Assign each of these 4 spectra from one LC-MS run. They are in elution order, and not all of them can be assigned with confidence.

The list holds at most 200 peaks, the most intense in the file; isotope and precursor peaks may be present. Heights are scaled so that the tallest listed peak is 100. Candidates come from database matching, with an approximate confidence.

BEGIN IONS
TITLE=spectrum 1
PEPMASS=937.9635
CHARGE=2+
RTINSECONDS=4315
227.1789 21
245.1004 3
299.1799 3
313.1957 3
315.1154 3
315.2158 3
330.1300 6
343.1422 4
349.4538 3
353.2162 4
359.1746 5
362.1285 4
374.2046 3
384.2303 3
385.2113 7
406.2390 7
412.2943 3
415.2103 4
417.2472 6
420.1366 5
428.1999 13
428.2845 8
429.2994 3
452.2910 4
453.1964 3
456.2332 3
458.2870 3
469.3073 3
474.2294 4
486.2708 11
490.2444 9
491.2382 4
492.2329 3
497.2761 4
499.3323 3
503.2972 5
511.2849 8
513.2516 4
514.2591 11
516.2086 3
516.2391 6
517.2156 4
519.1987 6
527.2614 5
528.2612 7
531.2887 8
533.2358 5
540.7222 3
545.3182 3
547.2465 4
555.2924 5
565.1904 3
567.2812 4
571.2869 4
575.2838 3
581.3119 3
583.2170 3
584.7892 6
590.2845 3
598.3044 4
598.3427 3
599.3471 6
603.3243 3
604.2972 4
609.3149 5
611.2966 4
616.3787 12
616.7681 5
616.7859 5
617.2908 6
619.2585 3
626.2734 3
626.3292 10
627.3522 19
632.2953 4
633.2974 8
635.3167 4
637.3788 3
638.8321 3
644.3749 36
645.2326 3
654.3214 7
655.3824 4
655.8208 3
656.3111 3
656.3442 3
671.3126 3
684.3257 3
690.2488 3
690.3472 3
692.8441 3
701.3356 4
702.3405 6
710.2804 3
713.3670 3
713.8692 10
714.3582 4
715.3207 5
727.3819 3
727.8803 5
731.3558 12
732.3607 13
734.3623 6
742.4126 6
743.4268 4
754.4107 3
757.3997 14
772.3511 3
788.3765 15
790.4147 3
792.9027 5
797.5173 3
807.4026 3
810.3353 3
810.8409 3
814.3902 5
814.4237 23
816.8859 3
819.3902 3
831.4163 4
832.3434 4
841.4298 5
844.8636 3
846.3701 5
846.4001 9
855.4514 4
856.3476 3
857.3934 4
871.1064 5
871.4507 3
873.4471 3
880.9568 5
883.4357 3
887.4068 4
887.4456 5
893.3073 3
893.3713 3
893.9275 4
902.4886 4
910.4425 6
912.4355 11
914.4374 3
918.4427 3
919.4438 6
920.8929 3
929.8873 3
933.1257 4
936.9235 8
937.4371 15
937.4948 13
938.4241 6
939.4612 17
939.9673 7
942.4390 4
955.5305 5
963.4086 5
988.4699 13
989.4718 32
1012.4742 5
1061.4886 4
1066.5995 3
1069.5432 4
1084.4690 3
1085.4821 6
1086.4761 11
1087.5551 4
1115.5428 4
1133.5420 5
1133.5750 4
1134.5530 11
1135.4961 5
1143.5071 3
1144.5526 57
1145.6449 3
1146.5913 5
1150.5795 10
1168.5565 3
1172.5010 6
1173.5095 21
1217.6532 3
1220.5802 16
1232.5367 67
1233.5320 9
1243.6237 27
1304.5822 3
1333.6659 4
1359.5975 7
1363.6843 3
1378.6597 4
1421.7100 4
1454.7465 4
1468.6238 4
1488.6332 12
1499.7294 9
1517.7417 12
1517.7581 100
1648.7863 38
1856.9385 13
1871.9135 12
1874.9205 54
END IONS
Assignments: 490.2444 y3 +WER, 603.3243 y4 +L, 757.3997 y6 +PG, 814.4237 y7 +G, 988.4699 y8 +C(+71.04), 1144.5526 y10 +GV, 1243.6237 y11 +V, 359.1746 b3 +LAC(+71.04), 632.2953 b5 +C(+71.04)V, 731.3558 b6 +V, 788.3765 b7 +G, 887.4456 b8 +V, 1061.4886 b9 +C(+71.04), 1069.5432 y9-H2O, 1499.7294 y13-NH3, 604.2972 a5
Peptide: LAC(+71.04)C(+71.04)VVGVC(+71.04)GPGLWER - 0.99
Mods: propionamide on C3, propionamide on C4 and propionamide on C9
Theoretical neutral mass: 1873.9001 Da
Precursor neutral mass: 1873.912 Da

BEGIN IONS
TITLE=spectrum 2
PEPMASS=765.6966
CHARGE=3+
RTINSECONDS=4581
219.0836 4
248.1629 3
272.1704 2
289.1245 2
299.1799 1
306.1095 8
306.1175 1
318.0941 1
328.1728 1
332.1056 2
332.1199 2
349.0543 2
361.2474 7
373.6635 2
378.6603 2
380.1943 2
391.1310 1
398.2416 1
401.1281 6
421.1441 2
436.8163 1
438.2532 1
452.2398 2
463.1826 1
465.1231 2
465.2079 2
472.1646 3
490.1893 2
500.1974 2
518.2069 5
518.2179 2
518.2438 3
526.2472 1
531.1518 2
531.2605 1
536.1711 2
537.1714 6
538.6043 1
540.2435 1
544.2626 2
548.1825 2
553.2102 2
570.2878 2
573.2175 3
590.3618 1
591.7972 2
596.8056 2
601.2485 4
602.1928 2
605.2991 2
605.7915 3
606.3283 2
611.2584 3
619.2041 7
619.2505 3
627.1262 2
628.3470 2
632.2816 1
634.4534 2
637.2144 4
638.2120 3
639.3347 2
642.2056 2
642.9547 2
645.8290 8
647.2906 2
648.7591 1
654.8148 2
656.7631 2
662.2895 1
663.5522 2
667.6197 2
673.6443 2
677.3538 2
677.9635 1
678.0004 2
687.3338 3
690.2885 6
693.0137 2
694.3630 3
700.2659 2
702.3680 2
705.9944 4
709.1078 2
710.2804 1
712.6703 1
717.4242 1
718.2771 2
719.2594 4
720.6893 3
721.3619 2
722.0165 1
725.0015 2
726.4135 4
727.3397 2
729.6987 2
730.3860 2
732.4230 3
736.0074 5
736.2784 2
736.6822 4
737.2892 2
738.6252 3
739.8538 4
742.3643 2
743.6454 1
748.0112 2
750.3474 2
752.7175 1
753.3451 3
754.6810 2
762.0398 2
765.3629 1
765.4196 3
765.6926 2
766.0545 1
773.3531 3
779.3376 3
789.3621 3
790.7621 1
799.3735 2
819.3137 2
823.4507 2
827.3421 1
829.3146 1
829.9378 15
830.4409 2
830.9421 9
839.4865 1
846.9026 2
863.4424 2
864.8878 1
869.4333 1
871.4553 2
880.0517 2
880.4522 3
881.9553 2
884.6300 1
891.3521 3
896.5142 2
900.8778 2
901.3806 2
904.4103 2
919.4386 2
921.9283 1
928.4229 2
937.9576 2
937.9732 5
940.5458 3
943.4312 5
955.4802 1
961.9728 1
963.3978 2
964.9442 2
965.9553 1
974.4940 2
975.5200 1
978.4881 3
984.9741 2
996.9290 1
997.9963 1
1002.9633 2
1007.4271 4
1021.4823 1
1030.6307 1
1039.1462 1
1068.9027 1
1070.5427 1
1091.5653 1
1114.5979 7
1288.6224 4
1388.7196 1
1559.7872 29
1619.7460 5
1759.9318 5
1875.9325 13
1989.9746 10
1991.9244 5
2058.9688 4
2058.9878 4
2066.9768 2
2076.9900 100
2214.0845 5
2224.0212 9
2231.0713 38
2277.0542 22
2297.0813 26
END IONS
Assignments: 248.1629 y2 +TK, 361.2474 y3 +I, 726.4135 y6 +HEV, 839.4865 y7 +L, 940.5458 y8 +T, 1114.5979 y9 +C(+71.04), 1288.6224 y10 +C(+71.04), 694.3630 y11^2 +V, 1559.7872 y13 +TA, 829.9378 y14^2 +V, 1759.9318 y15 +T, 880.4522 y15^2, 937.9732 y16^2 +D, 1989.9746 y17 +D, 2076.9900 y18 +S, 2224.0212 y19 +M(+15.99), 219.0836 b2 +AM(+15.99), 306.1095 b3 +S, 421.1441 b4 +D, 536.1711 b5 +D, 637.2144 b6 +T, 736.2784 b7 +V, 1007.4271 b10 +TAV, 721.3619 y12-NH3^2, 871.4553 y15-H2O^2, 2058.9878 y18-H2O, 472.1646 b5-CH4SO, 573.2175 b6-CH4SO, 619.2041 b6-H2O, 718.2771 b7-H2O, 819.3137 b8-H2O, 765.6926 p^3, 318.0941 SDD internal, 380.1943 LHE internal, 526.2472 C(+71.04)TLH internal, 830.4409 y14^2 13C
Peptide: AM(+15.99)SDDTVTAVC(+71.04)C(+71.04)TLHEVITK - 0.99
Mods: oxidation on M2, propionamide on C11 and propionamide on C12
Theoretical neutral mass: 2294.0593 Da
Precursor neutral mass: 2294.068 Da

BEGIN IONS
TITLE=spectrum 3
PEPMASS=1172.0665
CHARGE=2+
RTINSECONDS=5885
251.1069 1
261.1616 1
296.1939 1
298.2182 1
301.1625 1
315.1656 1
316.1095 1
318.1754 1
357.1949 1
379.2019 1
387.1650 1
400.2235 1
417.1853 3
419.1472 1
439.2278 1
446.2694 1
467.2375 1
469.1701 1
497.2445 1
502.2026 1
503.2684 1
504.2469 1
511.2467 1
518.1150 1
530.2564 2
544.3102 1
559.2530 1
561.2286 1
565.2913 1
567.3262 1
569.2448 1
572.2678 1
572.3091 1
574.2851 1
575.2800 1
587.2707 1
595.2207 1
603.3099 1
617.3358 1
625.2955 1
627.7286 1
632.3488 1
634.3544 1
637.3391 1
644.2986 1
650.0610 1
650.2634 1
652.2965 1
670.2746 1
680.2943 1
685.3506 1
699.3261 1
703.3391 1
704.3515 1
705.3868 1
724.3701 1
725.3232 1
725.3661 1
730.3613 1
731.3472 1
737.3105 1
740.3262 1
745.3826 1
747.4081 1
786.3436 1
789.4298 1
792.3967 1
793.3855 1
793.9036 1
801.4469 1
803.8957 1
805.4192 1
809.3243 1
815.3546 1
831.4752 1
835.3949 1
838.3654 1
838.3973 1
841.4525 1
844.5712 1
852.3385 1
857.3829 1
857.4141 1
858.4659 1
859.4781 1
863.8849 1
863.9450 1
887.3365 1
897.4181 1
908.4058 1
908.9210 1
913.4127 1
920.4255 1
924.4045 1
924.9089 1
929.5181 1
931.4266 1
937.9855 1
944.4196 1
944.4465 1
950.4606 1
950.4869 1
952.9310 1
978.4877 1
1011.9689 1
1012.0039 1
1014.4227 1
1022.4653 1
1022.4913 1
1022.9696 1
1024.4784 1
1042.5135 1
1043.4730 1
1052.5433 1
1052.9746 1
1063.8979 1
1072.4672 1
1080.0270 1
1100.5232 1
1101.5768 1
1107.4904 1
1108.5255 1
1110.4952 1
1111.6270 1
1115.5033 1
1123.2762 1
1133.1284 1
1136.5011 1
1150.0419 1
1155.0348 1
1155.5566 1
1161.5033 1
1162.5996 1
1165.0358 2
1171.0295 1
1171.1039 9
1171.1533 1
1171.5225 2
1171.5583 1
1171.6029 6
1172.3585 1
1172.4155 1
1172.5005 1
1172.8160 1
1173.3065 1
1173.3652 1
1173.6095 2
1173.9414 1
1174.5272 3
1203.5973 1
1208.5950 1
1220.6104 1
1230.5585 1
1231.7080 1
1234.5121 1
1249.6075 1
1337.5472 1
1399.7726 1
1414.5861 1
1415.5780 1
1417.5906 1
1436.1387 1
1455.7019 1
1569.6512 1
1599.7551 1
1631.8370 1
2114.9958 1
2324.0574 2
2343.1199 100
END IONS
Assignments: 318.1754 y3 +GNK, 603.3099 y6 +GDL, 704.3515 y7 +T, 835.3949 y8 +M, 1136.5011 y10 +DW, 1414.5861 y12 +DY, 863.8849 y15^2 +QLA, 920.4255 y16^2 +L, 2114.9958 y18 +QF, 1115.5033 y19^2 +D, 504.2469 b4, 617.3358 b5 +L, 745.3826 b6 +Q, 858.4659 b7 +L, 929.5181 b8 +A, 841.4525 b7-NH3, 1415.5780 y12 13C
Peptide: IDQFLQLADYDWMTGDLGNK - 0.60; alternatively something unlisted - 0.40
Precursor neutral mass: 2342.118 Da

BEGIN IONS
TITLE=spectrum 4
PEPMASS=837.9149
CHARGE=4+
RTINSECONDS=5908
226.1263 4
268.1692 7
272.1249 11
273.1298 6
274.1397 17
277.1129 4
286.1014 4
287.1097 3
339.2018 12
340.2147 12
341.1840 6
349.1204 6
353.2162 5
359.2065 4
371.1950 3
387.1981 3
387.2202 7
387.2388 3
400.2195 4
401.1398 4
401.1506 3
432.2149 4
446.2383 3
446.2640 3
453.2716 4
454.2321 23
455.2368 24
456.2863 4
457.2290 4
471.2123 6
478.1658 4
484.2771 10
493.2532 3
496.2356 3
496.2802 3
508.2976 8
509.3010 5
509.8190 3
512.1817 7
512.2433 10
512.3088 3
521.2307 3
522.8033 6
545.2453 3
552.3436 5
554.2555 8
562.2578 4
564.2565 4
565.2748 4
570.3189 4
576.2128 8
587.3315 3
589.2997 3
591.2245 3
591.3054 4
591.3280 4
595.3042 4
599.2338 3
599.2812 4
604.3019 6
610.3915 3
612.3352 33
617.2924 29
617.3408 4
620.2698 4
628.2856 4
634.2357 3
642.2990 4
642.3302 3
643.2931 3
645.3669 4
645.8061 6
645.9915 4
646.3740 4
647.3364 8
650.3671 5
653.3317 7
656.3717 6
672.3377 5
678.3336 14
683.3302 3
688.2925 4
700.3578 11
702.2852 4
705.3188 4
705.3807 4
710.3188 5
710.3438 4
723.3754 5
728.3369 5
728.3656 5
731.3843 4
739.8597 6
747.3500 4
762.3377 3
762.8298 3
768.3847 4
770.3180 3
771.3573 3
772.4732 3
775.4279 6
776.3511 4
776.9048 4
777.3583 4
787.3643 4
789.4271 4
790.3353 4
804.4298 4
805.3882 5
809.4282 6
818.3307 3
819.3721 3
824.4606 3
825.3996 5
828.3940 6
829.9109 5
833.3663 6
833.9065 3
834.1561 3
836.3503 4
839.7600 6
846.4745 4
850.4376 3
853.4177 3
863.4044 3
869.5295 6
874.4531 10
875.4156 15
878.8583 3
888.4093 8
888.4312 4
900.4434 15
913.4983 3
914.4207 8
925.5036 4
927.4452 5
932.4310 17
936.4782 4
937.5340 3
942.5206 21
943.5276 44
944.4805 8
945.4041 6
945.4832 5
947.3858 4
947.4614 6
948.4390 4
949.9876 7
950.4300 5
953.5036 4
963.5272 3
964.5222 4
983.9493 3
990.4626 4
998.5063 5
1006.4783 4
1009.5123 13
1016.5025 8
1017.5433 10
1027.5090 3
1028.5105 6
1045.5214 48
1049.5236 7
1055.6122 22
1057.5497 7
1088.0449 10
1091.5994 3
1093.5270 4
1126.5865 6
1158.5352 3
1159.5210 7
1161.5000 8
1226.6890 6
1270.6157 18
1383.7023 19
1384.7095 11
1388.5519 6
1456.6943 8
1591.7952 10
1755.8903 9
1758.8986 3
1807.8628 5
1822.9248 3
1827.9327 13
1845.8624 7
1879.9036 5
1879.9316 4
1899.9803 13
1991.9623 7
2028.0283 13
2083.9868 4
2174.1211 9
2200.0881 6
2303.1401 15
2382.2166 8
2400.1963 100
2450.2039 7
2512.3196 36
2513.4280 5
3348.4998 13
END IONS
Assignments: 809.4282 y6, 776.9048 y12^2, 850.4376 y13^2 +F, 1827.9327 y15 +AG, 949.9876 y16^2 +A, 2028.0283 y17 +E, 1088.0449 y18^2 +F, 2303.1401 y20 +GA, 768.3847 y20^3, 2400.1963 y21 +P, 620.2698 b6, 341.1840 b4-H2O, 818.3307 b8-H2O
Peptide: SGTIC(+71.04)SSELPGAFEAAGFHLNEHLYNMIIR - 0.90
Mods: propionamide on C5
Theoretical neutral mass: 3347.6067 Da
Precursor neutral mass: 3347.630 Da

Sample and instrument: Taxonomy: Homo sapiens. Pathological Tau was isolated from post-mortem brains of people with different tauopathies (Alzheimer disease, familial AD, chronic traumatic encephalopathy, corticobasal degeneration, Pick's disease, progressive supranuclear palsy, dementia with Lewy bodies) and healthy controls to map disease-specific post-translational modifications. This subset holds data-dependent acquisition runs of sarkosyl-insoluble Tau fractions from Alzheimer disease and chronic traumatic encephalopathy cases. Sample details: material: cerebral cortex; clinical group: Alzheimer disease; extract: sarkosyl-insoluble fraction. Enzyme: trypsin. Spectra were acquired on timsTOF Pro.